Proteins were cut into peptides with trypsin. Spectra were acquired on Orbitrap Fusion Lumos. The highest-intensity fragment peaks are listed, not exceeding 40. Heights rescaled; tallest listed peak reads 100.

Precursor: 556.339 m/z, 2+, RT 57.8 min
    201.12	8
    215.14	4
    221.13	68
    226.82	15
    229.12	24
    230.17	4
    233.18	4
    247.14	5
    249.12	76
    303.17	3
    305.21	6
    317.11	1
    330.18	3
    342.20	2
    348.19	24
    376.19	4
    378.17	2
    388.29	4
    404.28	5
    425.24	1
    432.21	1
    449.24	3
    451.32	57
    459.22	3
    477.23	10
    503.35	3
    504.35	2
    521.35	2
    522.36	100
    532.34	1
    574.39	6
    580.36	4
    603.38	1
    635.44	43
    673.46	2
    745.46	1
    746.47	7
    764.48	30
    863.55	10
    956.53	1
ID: TFVEIAK[TMTpro]
Confidence in the match: confident
Other possibilities: none
Modifications: a TMTpro tag on K7; Chemical formula: C46[13C]7H87N9[15N]2O14; Calculated mass: 1110.6610 Da; Matched intensity: 88%; Cleavages seen: 5 of 6; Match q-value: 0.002; Taxon: Bdellovibrio bacteriovorus; Observed mass: 1110.663 Da; Order not fixed by the main ion series: T1-F2
Peak identities:
    201.12	8 internal-VE-CO
    215.14	4 unassigned
    221.13	68 a2
    226.82	15 unassigned
    229.12	24 internal-VE
    230.17	4 unassigned
    233.18	4 unassigned
    247.14	5 internal-FV
    249.12	76 b2
    303.17	3 unassigned
    305.21	6 intact tag
    317.11	1 unassigned
    330.18	3 b3-H2O
    342.20	2 internal-VEI
    348.19	24 b3
    376.19	4 internal-FVE
    378.17	2 unassigned
    388.29	4 unassigned
    404.28	5 unassigned
    425.24	1 unassigned
    432.21	1 unassigned
    449.24	3 a4
    451.32	57 y1
    459.22	3 b4-H2O
    477.23	10 b4
    503.35	3 unassigned
    504.35	2 y2-H2O
    521.35	2 unassigned
    522.36	100 y2
    532.34	1 unassigned
    574.39	6 unassigned
    580.36	4 unassigned
    603.38	1 unassigned
    635.44	43 y3
    673.46	2 unassigned
    745.46	1 unassigned
    746.47	7 y4-H2O
    764.48	30 y4
    863.55	10 y5
    956.53	1 unassigned